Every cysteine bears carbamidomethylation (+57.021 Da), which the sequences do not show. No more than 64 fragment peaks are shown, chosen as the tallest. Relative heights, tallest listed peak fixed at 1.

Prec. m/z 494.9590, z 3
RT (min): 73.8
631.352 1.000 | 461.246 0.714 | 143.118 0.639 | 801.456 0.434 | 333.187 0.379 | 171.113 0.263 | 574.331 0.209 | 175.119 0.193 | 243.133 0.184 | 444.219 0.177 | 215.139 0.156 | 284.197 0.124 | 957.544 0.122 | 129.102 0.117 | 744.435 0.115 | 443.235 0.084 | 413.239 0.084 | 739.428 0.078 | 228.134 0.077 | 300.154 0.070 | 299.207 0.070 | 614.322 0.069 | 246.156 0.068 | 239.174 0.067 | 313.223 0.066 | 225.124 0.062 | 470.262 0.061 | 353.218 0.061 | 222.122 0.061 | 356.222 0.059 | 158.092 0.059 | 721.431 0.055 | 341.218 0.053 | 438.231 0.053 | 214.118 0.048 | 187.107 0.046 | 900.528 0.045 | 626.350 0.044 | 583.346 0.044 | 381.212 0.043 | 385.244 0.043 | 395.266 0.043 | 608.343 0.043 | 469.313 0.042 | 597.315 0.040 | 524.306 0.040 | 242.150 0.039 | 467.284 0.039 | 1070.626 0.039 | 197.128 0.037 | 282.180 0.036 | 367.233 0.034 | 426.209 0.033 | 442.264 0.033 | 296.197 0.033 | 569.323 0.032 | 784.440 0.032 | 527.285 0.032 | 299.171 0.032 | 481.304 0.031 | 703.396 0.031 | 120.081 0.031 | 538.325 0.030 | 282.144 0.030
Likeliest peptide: GLLELGVGLGLQSAR
Est. probability: 0.99
Precursor error: -0.9 ppm
Source protein: Cell wall synthesis protein CwsA (cwsA, P9WJF3)
Protein's organism: Mycobacterium tuberculosis
Neutral mass: 1481.855 Da
Explained peaks: a2+ at 143.118 | y1-NH3+ at 158.092 | b2+ at 171.113 | y1+ at 175.119 | internal GVG at 214.118 | internal LE-CO at 215.139 | y4-H2O++ at 222.122 | internal LE-H2O at 225.124 | internal GLG at 228.134 | internal LQ at 242.150 | internal LE at 243.133 | y2+ at 246.156 | internal ELG-H2O at 282.144 | b3+ at 284.197 | internal GLQ at 299.171 | internal ELG at 300.154 | y3+ at 333.187 | internal GLGL at 341.218 | internal LLE at 356.222 | a4+ at 385.244 | b4+ at 413.239 | y4-H2O+ at 443.235 | y4-NH3+ at 444.219 | y4+ at 461.246 | y5+ at 574.331 | b6+ at 583.346 | y6-NH3+ at 614.322 | y6+ at 631.352 | b8+ at 739.428 | y7+ at 744.435 | y8+ at 801.456 | y9+ at 900.528 | y10+ at 957.544 | y11+ at 1070.626

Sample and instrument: This sample is of Mycobacterium tuberculosis TBR27 origin. Conditions of this sample: material: inner membrane domain fraction; medium: Middlebrook 7H9 with OADC. Proteolysis: trypsin. The mass spectrometer was Q Exactive.